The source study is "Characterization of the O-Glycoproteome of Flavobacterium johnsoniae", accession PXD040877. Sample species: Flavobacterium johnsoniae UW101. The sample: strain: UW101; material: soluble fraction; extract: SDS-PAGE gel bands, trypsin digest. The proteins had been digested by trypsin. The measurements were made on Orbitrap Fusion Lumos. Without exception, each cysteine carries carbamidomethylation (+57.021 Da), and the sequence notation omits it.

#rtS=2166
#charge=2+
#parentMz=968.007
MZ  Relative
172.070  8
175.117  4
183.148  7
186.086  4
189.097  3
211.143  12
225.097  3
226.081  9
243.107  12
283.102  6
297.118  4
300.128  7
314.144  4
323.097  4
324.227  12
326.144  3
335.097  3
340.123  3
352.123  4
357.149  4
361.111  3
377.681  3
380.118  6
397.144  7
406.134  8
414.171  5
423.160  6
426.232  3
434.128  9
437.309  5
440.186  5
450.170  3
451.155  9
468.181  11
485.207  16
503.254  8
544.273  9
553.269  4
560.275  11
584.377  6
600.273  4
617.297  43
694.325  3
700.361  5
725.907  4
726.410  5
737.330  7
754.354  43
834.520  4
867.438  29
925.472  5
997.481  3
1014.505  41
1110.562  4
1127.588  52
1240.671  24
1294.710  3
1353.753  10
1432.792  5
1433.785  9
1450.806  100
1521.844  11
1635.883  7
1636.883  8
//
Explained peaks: y1 +R (175.117), y5 (503.254), y6 +G (560.275), y7 +G (617.297), y8 +H (754.354), y9 +L (867.438), y10 +F (1014.505), y11 +L (1127.588), y12 +I (1240.671), y13 +L (1353.753), y14 +P (1450.806), y14^2 (725.907), y15 +A (1521.844), y16 +N (1635.883), b2 +GN (172.070), b3 +Q (300.128), b4 +N (414.171), b5 +A (485.207), y7-NH3 (600.273), y8-NH3 (737.330), y10-NH3 (997.481), y11-NH3 (1110.562), y14-H2O (1432.792), y14-NH3 (1433.785), b3-NH3 (283.102), b4-NH3 (397.144), b5-NH3 (468.181), int(PL-CO) (183.148), int(NA) (186.086), int(PL) (211.143), int(NQ) (243.107), int(QNA) (314.144), int(PLI) (324.227), int(NQN) (357.149), int(PLIL) (437.309), int(PLILF) (584.377), y14^2+i (726.410), y16+i (1636.883)
Leading candidate: GNQNAPLILFLHGGPGSSR
ID confidence: 0.99
Modifications: none
Molecular formula: C85H135N27O25
Monoisotopic mass: 1934.0122 Da
Bonds covered: 14 of 18
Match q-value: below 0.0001
Precursor neutral mass: 1933.999 Da